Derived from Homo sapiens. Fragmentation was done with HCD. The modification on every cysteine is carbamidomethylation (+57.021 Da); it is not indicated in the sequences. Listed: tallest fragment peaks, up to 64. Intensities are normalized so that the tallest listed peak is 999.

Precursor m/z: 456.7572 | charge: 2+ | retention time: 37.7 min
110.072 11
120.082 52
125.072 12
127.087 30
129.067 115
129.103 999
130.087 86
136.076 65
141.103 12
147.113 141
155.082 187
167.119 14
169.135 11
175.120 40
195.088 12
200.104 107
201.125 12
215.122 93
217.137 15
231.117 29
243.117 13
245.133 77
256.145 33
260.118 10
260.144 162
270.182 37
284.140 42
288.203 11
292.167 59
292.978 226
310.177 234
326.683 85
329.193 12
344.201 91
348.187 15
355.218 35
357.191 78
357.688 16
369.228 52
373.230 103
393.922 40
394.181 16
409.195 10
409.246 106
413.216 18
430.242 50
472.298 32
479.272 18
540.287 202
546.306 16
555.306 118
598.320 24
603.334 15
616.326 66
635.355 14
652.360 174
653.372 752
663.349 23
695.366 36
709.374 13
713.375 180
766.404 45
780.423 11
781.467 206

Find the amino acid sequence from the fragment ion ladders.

The precursor sits at m/z 456.7572 with charge 2+, so the neutral mass is 911.500 Da.

Reading the y ions from the C-terminus, with water plus a proton (19.018) as the start:
y1 147.113: +128.095 = K
y2 310.177: +163.064 = Y
y3 409.246: +99.069 = V
y4 540.287: +131.041 = M
y5 653.372: +113.085 = L/I
y6 781.467: +128.095 = K
Between the last y ion and the whole peptide (MH+): 131.04 = M

The b series goes from the N-terminus, and its starting value is a proton (1.007):
b2 260.144: +259.137 = a gap that may be K + M (this step gives no order)
b3 373.230: +113.086 = L/I
b5 603.334: +230.104 = a gap that may be E + T, or M + V (this step gives no order)
b6 766.404: +163.070 = Y
The gap from the last b ion to the whole peptide (MH+, less water) is 128.09, which corresponds to K

The peptide that matches is MKIMVYK, with a calculated mass of 911.497 Da. Telling L from I takes more than these masses.

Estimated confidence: very high
Labelled peaks:
129.10  y1-H2O
653.37  y5
310.18  y2
781.47  y6
540.29  y4
260.14  b2
147.11  y1
409.25  y3
373.23  b3
344.20  int IMV
130.09  y1-NH3
136.08  imm. Y
292.17  y2-H2O
766.40  b6
355.22  b3-H2O
472.30  int KIMV
394.18  int MVY
603.33  b5
243.12  b2-NH3